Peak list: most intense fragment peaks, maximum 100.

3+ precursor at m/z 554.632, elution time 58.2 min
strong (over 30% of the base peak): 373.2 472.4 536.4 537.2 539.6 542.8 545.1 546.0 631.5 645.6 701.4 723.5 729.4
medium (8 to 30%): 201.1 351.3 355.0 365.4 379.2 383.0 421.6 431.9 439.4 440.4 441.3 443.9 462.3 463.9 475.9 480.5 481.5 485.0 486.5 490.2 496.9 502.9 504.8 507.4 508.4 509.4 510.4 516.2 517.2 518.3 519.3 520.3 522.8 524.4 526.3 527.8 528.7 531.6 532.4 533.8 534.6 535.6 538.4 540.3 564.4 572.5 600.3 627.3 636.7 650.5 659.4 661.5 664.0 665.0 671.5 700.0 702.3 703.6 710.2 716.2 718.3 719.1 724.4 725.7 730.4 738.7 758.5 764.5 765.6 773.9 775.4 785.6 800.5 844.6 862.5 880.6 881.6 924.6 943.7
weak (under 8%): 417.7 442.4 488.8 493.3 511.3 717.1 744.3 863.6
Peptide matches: {"SVM(+15.99)ALISGSVTNIPEK": 0.99}
Modifications: oxidation on M3; Molecular formula: C71H124N18O25S; Share of listed intensity explained: 29%; Backbone bonds with an ion: 11 of 15; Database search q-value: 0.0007; Protein match: Flagellar M-ring protein (fliF, A0A9P3U153); Protein positions: 193-208
Interpreted peaks:
373.2 → y3
431.9 → b9++
472.4 → b10-H2O++ or y9++
481.5 → b10++
486.5 → y4
518.3 → b5
600.3 → y5
631.5 → b6
645.6 → b13++
701.4 → y6
702.3 → y6 13C
718.3 → b7
738.7 → y14++
758.5 → b15++
775.4 → b8
800.5 → y7
862.5 → b9
863.6 → b9 13C

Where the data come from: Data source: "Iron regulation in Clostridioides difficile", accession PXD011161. Organism(s): Clostridioides difficile 050-P50-2011. Sample conditions: material: cells (cytoplasmic proteome); genotype: wild type; treatment: high iron; dose: 15 µM iron; time: exponential growth phase; medium: Clostridium difficile minimal medium (CDMM). Peptides were produced with trypsin as the protease. MS instrument: LTQ Orbitrap Elite | fragmentation: CID. MS2 resolution: low (0.5 m/z tolerance).